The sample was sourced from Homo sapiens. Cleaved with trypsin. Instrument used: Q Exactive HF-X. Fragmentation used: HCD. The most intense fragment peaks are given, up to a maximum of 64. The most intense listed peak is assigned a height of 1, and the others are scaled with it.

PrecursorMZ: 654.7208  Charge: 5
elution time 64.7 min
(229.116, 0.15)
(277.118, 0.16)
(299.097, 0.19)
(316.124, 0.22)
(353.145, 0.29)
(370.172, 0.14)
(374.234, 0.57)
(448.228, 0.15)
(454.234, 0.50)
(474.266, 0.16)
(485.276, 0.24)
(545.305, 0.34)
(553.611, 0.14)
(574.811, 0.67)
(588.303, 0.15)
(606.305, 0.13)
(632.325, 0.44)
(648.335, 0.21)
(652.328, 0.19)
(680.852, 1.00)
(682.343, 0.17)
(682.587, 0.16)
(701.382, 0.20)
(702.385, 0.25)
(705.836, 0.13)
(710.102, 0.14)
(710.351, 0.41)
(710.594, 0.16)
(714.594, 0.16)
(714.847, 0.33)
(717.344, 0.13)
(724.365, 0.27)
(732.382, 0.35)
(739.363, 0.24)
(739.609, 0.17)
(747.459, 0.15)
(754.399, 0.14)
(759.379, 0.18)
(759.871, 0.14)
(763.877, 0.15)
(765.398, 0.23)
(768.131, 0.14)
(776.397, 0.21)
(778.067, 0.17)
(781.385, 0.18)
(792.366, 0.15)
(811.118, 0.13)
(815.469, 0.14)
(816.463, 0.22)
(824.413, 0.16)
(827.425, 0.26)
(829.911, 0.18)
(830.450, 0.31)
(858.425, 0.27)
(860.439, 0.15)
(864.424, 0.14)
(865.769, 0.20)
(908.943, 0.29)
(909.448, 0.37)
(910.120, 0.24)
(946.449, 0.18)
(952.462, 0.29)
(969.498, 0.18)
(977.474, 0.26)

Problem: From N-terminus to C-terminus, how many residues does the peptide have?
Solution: Length: 29 residues.

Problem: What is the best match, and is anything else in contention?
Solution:
1) SNNVEMDWVLKHTGPNSPDTANDGFVRLR, near certain

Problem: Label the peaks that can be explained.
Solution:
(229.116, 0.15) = int VE
(277.118, 0.16) = ?
(299.097, 0.19) = b3-17
(316.124, 0.22) = b3
(353.145, 0.29) = ?
(370.172, 0.14) = int TGPN
(374.234, 0.57) = y6^2
(448.228, 0.15) = ?
(454.234, 0.50) = y12^3
(474.266, 0.16) = ?
(485.276, 0.24) = ?
(545.305, 0.34) = ?
(553.611, 0.14) = y15^3
(574.811, 0.67) = y10^2
(588.303, 0.15) = ?
(606.305, 0.13) = y17^3
(632.325, 0.44) = y11^2
(648.335, 0.21) = ?
(652.328, 0.19) = ?
(680.852, 1.00) = y12^2
(682.343, 0.17) = ?
(682.587, 0.16) = ?
(701.382, 0.20) = ?
(702.385, 0.25) = ?
(705.836, 0.13) = ?
(710.102, 0.14) = ?
(710.351, 0.41) = ?
(710.594, 0.16) = ?
(714.594, 0.16) = ?
(714.847, 0.33) = ?
(717.344, 0.13) = ?
(724.365, 0.27) = y13^2
(732.382, 0.35) = y20^3
(739.363, 0.24) = ?
(739.609, 0.17) = ?
(747.459, 0.15) = y6
(754.399, 0.14) = ?
(759.379, 0.18) = ?
(759.871, 0.14) = ?
(763.877, 0.15) = ?
(765.398, 0.23) = y21^3
(768.131, 0.14) = ?
(776.397, 0.21) = ?
(778.067, 0.17) = ?
(781.385, 0.18) = y14^2
(792.366, 0.15) = ?
(811.118, 0.13) = ?
(815.469, 0.14) = ?
(816.463, 0.22) = ?
(824.413, 0.16) = ?
(827.425, 0.26) = y22^3
(829.911, 0.18) = y15^2
(830.450, 0.31) = ?
(858.425, 0.27) = y16^2
(860.439, 0.15) = ?
(864.424, 0.14) = ?
(865.769, 0.20) = y23^3
(908.943, 0.29) = y17^2
(909.448, 0.37) = y24^3
(910.120, 0.24) = ?
(946.449, 0.18) = b17-18^2
(952.462, 0.29) = y25^3
(969.498, 0.18) = ?
(977.474, 0.26) = y18^2

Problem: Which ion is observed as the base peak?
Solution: Ion: y12^2. m/z: 680.852. Corresponds to the last 12 residues (PDTANDGFVRLR), charge 2+.

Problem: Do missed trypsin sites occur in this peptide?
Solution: 2 in total, after K11 and R27.